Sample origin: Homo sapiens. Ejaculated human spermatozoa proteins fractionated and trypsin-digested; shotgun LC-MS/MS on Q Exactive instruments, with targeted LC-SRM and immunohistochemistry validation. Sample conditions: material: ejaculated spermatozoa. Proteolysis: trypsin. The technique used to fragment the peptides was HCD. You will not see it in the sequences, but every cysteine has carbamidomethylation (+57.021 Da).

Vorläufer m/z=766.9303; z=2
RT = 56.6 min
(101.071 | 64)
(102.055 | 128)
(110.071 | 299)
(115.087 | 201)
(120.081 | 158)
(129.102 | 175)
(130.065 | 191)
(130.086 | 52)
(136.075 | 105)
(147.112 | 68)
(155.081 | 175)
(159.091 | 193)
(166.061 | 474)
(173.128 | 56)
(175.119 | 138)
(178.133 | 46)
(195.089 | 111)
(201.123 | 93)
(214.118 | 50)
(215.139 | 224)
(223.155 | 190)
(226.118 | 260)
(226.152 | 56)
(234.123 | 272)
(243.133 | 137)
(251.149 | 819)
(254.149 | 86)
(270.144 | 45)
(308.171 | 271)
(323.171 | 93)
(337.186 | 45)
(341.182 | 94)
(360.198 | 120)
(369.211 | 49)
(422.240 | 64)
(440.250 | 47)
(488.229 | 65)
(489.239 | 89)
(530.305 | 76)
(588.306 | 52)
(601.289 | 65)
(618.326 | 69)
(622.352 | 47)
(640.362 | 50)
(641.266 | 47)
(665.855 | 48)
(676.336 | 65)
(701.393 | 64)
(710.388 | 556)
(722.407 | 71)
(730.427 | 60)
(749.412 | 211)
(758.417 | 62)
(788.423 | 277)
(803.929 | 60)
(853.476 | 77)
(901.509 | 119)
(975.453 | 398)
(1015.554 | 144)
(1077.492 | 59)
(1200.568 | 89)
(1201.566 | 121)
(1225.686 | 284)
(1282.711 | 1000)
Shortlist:
#1 IHGPLNISLVEGQR (99%)
Theoretical neutral mass: 1531.8471 Da | Precursor mass error: -0.7 ppm | Matched intensity: 51% | Bonds covered: 11 of 13
Fragment ions: y1+ = 175.119, y3+ = 360.198, y4+ = 489.239, y5+ = 588.306, y6+ = 701.393, y7+ = 788.423, y8+ = 901.509, y9+ = 1015.554, y11+ = 1225.686, y12+ = 1282.711, y13++ = 710.388, b2+ = 251.149, b3+ = 308.171, a2+ = 223.155, precursor-NH3++ = 758.417, int GP = 155.081, int IS-CO = 173.128, int HG = 195.089, int IS = 201.123, imm. Q = 101.071, imm. E = 102.055, imm. H = 110.071